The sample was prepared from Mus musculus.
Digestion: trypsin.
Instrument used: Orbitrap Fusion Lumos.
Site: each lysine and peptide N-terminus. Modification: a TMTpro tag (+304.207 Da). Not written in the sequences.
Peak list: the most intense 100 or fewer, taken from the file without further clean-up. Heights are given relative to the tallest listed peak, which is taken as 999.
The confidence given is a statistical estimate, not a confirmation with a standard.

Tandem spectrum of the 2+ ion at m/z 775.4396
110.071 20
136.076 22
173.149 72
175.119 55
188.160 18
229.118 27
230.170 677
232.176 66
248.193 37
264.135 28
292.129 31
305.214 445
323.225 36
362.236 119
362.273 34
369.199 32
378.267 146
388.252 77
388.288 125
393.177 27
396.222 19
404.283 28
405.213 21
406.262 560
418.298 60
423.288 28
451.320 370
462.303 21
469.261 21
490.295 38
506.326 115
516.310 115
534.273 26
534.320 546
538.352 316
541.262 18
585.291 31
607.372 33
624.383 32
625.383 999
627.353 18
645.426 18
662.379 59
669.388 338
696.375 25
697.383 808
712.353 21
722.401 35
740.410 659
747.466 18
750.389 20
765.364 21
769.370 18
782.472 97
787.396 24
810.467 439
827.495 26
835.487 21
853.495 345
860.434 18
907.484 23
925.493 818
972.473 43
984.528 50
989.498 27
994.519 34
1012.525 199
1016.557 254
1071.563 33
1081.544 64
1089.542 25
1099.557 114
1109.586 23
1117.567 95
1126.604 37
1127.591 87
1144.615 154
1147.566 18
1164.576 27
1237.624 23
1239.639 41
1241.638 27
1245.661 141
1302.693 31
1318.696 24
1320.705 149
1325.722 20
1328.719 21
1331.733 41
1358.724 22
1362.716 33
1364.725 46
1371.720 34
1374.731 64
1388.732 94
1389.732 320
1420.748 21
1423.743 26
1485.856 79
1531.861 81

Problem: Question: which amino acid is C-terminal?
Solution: K, lysine.

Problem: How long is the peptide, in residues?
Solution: 8 residues.

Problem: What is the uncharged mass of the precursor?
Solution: (m/z − 1.00728) × 2 = 1548.865 Da.

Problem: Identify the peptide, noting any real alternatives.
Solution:
1) TQYIDSSK: 99%

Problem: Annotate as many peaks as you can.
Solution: [(136.076, "immonium Y"), (229.118, "ID internal"), (264.135, "QY-28 internal"), (292.129, "QY internal"), (305.214, "whole tag"), (378.267, "a1"), (405.213, "QYI internal"), (406.262, "b1"), (451.320, "y1"), (506.326, "a2"), (516.310, "b2-18"), (534.320, "b2"), (538.352, "y2"), (607.372, "y3-18"), (625.383, "y3"), (669.388, "a3"), (697.383, "b3"), (722.401, "y4-18"), (740.410, "y4"), (782.472, "a4"), (810.467, "b4"), (835.487, "y5-18"), (853.495, "y5"), (907.484, "b5-18"), (925.493, "b5"), (984.528, "a6"), (994.519, "b6-18"), (1012.525, "b6"), (1016.557, "y6"), (1071.563, "a7"), (1081.544, "b7-18"), (1099.557, "b7"), (1126.604, "y7-18"), (1127.591, "y7-17"), (1144.615, "y7")]

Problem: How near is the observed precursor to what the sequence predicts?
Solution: We calculate m/z 775.4395, so the error is +0.1 ppm.

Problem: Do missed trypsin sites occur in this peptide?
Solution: Missed cleavages: none.

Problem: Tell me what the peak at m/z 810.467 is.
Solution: m/z 810.467 is labelled b4, which refers to the first 4 residues (TQYI), charge 1+.